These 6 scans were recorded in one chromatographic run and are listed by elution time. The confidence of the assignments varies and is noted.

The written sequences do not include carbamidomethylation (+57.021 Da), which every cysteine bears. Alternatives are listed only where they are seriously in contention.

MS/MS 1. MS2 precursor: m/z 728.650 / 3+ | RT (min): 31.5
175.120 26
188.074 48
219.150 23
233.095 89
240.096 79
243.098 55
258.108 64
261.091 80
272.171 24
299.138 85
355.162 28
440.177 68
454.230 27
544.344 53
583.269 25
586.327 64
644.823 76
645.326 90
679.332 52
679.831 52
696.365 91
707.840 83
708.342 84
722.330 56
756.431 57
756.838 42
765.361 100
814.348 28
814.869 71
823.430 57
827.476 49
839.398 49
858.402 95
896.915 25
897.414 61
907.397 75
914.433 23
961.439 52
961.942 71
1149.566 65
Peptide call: MEEDCEDNPHGHITSLAVK picked at isotope +2
Confidence in the match: 50%
Competing matches: MEEDCEDN[+0.9840]PHGHITSLAVK picked at isotope +1 (prob. 10%)
Either deamidation, or the instrument picked a heavier isotope.
Ion assignments (first sequence):
233.10  a(2)
261.09  b(2)
839.40  y(15)^2+
896.92  y(16)^2+
897.41  y(16)^2+ M+1
961.44  y(17)^2+
961.94  y(17)^2+ M+1

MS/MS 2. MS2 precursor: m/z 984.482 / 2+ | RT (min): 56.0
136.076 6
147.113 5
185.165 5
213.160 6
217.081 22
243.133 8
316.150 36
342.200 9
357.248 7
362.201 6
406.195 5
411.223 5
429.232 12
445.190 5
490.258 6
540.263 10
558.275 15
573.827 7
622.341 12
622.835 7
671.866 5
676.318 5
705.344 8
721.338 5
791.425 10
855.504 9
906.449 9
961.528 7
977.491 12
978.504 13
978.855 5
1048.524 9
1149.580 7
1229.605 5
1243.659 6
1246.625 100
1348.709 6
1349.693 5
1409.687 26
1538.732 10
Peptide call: SEVLEYPTAADSTLQSQK picked at isotope +1
Confidence in the match: 99%
Modified residues: none
Chemical formula: C84H135N21O33
Ion assignments:
136.08  imm(Y)
147.11  y(1)
185.17  VL-28 internal
213.16  VL internal
217.08  b(2)
243.13  LE internal
316.15  b(3)
342.20  EVL internal
362.20  y(3)
406.20  LEY internal
411.22  b(4)-18
429.23  b(4)
490.26  y(4)
540.26  b(5)-18
558.28  b(5)
705.34  y(13)^2+
721.34  b(6)
791.43  y(7)
906.45  y(8)
977.49  y(9)
1048.52  y(10)
1149.58  y(11)
1229.61  y(12)-17
1246.63  y(12)
1409.69  y(13)
1538.73  y(14)

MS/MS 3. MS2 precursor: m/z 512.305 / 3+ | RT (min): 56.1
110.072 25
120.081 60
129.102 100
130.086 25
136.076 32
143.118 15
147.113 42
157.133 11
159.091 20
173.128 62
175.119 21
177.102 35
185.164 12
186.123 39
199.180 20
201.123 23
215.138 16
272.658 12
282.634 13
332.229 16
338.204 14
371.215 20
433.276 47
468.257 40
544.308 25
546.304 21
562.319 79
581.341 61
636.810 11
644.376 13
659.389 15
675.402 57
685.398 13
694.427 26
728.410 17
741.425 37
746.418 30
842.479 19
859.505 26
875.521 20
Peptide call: GFNKVLSLIETGKK picked at isotope +1
Confidence in the match: 99%
Modified residues: none
Chemical formula: C70H120N18O20
Ion assignments:
120.08  imm(F)
129.10  y(1)-18
130.09  y(1)-17
147.11  y(1)
173.13  LS-28 internal
177.10  a(2)
186.12  GK internal
201.12  LS internal
272.66  y(5)-18^2+
332.23  y(3)
338.20  y(6)^2+
433.28  y(4)
544.31  y(5)-18
546.30  b(5)
562.32  y(5)
659.39  b(6)
675.40  y(6)
685.40  b(13)-18^2+
728.41  b(7)-18
746.42  b(7)
842.48  b(8)-17
859.51  b(8)
875.52  y(8)

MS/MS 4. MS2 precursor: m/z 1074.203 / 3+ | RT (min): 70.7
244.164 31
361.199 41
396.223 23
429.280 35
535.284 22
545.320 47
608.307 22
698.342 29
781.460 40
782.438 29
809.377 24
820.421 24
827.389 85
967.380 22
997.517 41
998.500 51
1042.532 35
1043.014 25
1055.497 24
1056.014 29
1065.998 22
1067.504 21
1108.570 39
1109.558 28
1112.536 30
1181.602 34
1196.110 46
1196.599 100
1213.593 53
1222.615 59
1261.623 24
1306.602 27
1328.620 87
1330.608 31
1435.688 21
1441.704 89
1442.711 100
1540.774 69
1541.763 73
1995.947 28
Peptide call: DKYKYEPALNPDGSVVLDTDTDHVAIWR picked at isotope +3
Confidence in the match: 98%
Modified residues: none
Chemical formula: C144H217N37O47
Ion assignments:
361.20  y(2)
396.22  PALN internal
535.28  b(4)
545.32  y(4)
608.31  PALNPD internal
698.34  b(5)
781.46  y(6)
809.38  b(6)-18
820.42  y(14)^2+
827.39  b(6)
997.52  y(8)
998.50  y(18)^2+
1055.50  y(19)^2+
1067.50  parent-17^3+
1108.57  b(9)
1112.54  y(9)
1196.11  y(22)^2+
1213.59  y(10)
1222.62  b(10)
1328.62  y(11)
1441.70  y(12)
1442.71  y(12) M+1
1540.77  y(13)
1995.95  y(18)

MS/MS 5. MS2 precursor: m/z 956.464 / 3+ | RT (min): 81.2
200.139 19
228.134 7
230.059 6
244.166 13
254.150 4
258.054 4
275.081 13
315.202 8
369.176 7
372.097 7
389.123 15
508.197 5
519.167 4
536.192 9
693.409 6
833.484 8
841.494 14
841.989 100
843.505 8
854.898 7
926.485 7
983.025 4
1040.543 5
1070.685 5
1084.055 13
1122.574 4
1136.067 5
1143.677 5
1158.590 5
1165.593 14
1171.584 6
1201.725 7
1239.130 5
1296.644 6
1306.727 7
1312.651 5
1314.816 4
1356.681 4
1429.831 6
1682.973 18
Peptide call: CNNFYSDITDSEIYSHLIHQIAPK picked at isotope +2
Confidence in the match: 99%
Modified residues: only the fixed ones
Chemical formula: C127H189N33O41S
Ion assignments:
244.17  y(2)
258.05  b(2)-17
275.08  b(2)
315.20  y(3)
372.10  b(3)-17
389.12  b(3)
508.20  a(4)
519.17  b(4)-17
536.19  b(4)
693.41  y(6)
926.49  y(16)^2+
983.03  y(17)^2+
1040.54  y(18)^2+
1084.06  y(19)^2+
1165.59  y(20)^2+
1239.13  y(21)^2+
1306.73  y(11)

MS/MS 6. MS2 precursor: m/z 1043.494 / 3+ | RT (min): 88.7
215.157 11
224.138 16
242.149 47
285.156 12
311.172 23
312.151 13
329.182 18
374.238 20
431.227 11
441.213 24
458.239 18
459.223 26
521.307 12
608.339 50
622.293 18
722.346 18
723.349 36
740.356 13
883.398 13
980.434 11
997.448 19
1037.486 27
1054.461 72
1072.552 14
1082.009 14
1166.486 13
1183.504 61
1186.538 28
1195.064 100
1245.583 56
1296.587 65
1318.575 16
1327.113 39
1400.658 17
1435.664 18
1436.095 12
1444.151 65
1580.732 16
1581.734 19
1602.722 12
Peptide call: QISFYTPEGLNYLGNIIEGNCDSFNIK + a sodium ion in place of a proton (+21.982 Da) (site open)
Confidence in the match: 90%
Ion assignments:
224.14  b(2)-18
242.15  b(2)
285.16  GLN internal
311.17  b(3)-18
312.15  b(3)-17
329.18  b(3)
374.24  y(3)
458.24  b(4)-18
459.22  b(4)-17
521.31  y(4)
608.34  y(5)
622.29  b(5)-17
722.35  b(6)-18
740.36  b(6)
883.40  y(7)
997.45  y(8)
1037.49  parent-18^3+
1054.46  y(9)
1166.49  y(10)-17
1183.50  y(10)
1186.54  y(21)-17^2+
1195.06  y(21)^2+
1245.58  y(22)^2+
1296.59  y(11)
1327.11  y(23)^2+
1400.66  y(24)^2+
1444.15  y(25)^2+
1580.73  y(14)
1581.73  y(14) M+1

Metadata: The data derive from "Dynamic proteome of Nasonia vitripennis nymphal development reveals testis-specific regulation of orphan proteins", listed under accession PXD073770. The biological source of the sample is Nasonia vitripennis. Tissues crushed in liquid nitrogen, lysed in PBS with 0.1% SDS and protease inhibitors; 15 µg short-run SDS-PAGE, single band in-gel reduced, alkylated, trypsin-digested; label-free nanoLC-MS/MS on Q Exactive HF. The peptides result from digestion with trypsin. Spectra from Q Exactive HF.